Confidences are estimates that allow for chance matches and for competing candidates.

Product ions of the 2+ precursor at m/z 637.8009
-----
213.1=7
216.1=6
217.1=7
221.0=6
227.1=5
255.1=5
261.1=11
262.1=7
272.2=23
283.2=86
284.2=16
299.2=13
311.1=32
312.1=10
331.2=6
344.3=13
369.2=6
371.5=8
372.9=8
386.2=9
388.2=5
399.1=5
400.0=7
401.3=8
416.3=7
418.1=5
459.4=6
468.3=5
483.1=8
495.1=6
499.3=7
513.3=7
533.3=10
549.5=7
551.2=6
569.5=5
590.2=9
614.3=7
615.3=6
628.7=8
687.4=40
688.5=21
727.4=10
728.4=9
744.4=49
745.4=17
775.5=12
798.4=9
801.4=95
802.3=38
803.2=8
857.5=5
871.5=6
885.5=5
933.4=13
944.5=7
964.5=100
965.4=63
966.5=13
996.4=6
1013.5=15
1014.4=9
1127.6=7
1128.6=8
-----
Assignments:
272.2,y2 +PR
386.2,y3 +N
533.3,y4 +F
590.2,y5 +G
687.4,y6 +P
344.3,y6^2
744.4,y7 +G
372.9,y7^2
801.4,y8 +G
401.3,y8^2
964.5,y9 +Y
1127.6,y10 +Y
311.1,b2 +FY
255.1,y2-17
369.2,y3-17
727.4,y7-17
513.3,b4-18
871.5,b8-18
283.2,a2
688.5,y6 13C
745.4,y7 13C
802.3,y8 13C
965.4,y9 13C
Suggested sequence: FYYGGPGFNPR, probability 99%
Modifications: none
Molecular formula: C62H79N15O15
Calculated monoisotopic mass: 1273.5880 Da
Share of listed intensity explained: 68%
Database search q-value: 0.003
Measured neutral mass: 1273.587 Da
Stretches of unproven order: P10-R11

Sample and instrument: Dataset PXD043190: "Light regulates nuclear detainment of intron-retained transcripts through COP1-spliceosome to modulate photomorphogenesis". Species sampled: Arabidopsis thaliana. Experimental condition: genotype: DCS5 overexpression (YFP tag); treatment: immunoprecipitation bait DCS5 (YFP tag). Protease: trypsin. MS2 spectra: HCD, acquired on Orbitrap Fusion. Fragment m/z values are accurate only to about 0.5.